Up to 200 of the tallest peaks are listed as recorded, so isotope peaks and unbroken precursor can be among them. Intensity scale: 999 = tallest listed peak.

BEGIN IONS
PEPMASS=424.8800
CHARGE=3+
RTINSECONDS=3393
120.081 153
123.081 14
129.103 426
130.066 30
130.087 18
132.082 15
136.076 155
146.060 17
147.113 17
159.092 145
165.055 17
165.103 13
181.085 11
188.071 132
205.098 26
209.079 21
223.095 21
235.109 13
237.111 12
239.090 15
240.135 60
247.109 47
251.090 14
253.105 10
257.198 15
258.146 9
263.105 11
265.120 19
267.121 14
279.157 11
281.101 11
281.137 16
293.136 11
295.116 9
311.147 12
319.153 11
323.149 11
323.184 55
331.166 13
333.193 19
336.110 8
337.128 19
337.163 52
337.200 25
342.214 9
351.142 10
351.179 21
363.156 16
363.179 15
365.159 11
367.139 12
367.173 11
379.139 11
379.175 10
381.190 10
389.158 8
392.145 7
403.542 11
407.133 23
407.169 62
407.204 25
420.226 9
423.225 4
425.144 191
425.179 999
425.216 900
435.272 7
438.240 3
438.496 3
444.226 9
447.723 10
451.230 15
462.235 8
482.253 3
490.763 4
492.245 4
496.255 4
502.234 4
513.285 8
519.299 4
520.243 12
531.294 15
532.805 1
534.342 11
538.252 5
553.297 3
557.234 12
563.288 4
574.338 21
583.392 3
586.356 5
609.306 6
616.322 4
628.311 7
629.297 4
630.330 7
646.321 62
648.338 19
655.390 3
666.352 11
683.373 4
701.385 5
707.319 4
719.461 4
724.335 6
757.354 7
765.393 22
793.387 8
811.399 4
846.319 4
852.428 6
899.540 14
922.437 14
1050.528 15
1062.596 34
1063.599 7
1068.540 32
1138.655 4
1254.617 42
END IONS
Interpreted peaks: imm. Y (136.076); imm. F (120.081); imm. W (159.092); b(5)-18 (646.321); b(8) (1068.540); y(1) (205.098); y(2) (333.193); a(2) (265.120); b(8)-18 (1050.528); b(4)-18 (531.294); b(7)-18 (922.437); internal KDFE (520.243); y(3)-18 (444.226); y(3) (462.235); b(6)-18 (793.387); internal DFE (392.145); y(6) (852.428); y(5) (724.335); y(4) (609.306); b(6) (811.399); y(7)(2+) (490.763); y(8)-18(2+) (563.288); y(7)-17(2+) (482.253)
Peptide matches:
1) EYKKDFEKW: secure
Modified residues: none
Elemental formula: C61H85N13O17
Precursor mass error: -0.4 ppm
Share of listed intensity explained: 16%
Cleavages seen: 7 of 8
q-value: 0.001

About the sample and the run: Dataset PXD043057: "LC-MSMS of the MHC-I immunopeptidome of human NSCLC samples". In terms of species, the sample is from Homo sapiens. Sample details: material: lung tumor tissue; clinical group: non-small cell lung carcinoma; extract: MHC class I immunoprecipitation (W6/32), eluted peptides. Protease: none. Recorded on orbitrap.